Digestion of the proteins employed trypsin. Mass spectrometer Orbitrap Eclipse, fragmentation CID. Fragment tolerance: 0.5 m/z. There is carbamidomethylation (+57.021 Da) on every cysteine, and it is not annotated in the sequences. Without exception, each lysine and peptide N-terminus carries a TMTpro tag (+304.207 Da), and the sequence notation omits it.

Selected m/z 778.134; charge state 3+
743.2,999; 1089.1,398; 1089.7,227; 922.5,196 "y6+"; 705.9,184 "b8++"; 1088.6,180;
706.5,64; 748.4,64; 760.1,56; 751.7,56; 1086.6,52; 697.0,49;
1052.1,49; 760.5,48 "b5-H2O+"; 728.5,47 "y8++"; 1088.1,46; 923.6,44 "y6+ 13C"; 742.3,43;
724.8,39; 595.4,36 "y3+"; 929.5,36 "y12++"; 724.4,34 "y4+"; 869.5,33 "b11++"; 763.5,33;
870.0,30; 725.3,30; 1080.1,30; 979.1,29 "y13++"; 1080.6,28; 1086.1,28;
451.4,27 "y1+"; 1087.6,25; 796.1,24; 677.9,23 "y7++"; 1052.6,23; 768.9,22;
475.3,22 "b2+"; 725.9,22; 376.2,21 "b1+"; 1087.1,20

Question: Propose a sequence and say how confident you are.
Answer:
1. AVTTTVTKPTEGSK (99%)

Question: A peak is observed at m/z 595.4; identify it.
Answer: The peak at m/z 595.4 comes from y3+, that is, the last 3 residues (GSK), charge 1+.

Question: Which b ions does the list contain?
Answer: b1, b2, b8 and b11.

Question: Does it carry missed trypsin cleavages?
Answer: No, none.

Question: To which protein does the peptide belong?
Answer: Putative secreted protease (KY5_3060c, A0A291Q939), residues 462 to 475.